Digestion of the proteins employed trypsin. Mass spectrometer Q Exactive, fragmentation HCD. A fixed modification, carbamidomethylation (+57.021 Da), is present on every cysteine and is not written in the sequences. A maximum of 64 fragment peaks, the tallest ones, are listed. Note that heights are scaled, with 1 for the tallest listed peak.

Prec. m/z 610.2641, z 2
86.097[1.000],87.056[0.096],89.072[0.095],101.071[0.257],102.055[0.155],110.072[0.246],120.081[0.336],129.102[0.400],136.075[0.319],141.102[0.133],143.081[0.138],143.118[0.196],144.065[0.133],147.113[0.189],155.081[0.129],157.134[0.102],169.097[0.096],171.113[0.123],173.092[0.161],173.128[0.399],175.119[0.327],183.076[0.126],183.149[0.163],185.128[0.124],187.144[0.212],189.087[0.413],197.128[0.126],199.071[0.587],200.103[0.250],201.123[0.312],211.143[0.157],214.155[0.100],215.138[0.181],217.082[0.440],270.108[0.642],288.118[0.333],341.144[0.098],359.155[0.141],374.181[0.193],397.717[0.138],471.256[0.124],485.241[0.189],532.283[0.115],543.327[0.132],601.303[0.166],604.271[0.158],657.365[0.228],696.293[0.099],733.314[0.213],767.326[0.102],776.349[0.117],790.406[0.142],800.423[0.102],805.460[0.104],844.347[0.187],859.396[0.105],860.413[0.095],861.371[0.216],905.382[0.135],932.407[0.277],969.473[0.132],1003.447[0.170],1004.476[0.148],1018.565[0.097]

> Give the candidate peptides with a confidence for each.
- DTAAQETEHAF (99%)

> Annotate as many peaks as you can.
374.181 = y3, 604.271 = y5, 733.314 = y6, 861.371 = y7, 932.407 = y8, 1003.447 = y9, 217.082 = b2, 288.118 = b3, 359.155 = b4, 844.347 = y7-NH3, 199.071 = b2-H2O, 270.108 = b3-H2O, 341.144 = b4-H2O, 189.087 = a2, 101.071 = immonium Q, 102.055 = immonium E, 110.072 = immonium H, 120.081 = immonium F

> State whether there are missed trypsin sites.
Missed cleavages: none.

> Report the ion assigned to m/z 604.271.
It is y5 at m/z 604.271: the last 5 residues (TEHAF), charge 1+.

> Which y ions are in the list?
y3, y5, y6, y7, y8 and y9.

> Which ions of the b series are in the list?
b2, b3 and b4.